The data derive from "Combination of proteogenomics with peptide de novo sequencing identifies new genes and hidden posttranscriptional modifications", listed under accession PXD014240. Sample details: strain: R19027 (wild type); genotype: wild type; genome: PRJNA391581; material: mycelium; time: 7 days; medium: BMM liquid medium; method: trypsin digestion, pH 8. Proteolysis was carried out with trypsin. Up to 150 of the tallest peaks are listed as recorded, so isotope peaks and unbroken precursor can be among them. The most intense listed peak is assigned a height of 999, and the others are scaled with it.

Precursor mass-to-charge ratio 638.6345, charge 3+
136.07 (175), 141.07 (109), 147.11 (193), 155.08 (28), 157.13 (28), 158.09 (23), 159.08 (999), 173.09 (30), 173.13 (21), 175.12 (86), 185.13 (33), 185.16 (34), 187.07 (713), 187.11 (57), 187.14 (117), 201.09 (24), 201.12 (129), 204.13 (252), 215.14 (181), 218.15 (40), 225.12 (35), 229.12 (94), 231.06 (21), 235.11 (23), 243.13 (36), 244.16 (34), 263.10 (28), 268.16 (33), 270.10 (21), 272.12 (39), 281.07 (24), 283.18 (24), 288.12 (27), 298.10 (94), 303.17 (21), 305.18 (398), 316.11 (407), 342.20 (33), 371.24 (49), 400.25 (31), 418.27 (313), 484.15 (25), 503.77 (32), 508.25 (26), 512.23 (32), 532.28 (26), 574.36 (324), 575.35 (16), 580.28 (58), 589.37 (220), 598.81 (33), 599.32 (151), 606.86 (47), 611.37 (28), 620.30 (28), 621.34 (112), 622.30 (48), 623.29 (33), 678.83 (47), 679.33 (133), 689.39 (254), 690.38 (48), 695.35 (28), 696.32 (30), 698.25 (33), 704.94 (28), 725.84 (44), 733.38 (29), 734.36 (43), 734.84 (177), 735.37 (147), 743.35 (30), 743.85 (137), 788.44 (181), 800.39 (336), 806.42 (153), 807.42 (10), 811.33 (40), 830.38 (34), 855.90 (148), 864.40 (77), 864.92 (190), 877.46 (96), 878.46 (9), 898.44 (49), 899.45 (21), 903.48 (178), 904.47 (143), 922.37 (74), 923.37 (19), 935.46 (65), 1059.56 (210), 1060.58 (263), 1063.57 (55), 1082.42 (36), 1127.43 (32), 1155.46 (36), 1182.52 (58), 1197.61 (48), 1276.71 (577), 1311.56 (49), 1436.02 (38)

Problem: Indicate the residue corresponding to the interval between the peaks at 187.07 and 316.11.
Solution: Observed difference: 129.04. Matching residue: glutamate (E). Residue mass: 129.04.

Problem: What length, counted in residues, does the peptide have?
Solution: Peptide length = 18 residues.

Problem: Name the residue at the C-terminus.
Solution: K (lysine).

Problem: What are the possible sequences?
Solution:
1. DAEIEC(+57.02)HGVDVDGVLTGK: 0.99

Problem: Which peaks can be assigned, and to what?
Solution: 147.11 (y1 +K) | 204.13 (y2 +G) | 305.18 (y3 +T) | 418.27 (y4 +L) | 574.36 (y6 +GV) | 689.39 (y7 +D) | 788.44 (y8 +V) | 903.48 (y9 +D) | 1059.56 (y11 +GV) | 598.81 (y12²⁺ +H) | 678.83 (y13²⁺ +C(+57.02)) | 743.35 (y14²⁺ +E) | 864.40 (y16²⁺ +EI) | 187.07 (b2 +DA) | 316.11 (b3 +E) | 187.11 (y2-NH3) | 400.25 (y4-H2O) | 201.12 (y4-NH3²⁺) | 734.84 (y14-NH3²⁺) | 855.90 (y16-NH3²⁺) | 159.08 (a2) | 288.12 (a3) | 173.09 (internal-AE-CO) | 187.14 (internal-LT-CO) | 201.09 (internal-AE) | 215.14 (internal-LT) | 225.12 (internal-EI-H2O) | 243.13 (internal-EI) | 270.10 (internal-C(+57.02)H-CO) | 272.12 (internal-GVD) | 298.10 (internal-C(+57.02)H) | 575.35 (y6 iso1)

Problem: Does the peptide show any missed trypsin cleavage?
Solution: Zero.